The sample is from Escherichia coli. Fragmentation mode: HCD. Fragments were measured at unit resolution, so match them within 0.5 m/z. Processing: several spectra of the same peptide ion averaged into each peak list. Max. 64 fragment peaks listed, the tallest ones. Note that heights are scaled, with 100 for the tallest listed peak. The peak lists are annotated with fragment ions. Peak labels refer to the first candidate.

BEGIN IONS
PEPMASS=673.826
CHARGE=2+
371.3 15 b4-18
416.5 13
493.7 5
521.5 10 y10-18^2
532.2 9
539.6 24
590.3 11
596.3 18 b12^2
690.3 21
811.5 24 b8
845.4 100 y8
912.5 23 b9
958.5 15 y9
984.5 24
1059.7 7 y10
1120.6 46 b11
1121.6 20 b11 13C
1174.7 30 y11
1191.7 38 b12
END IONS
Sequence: ATDTLTHATAHAH
Posterior probability: 99%
PTMs: none; Explained intensity: 76%; Bonds covered: 8 of 12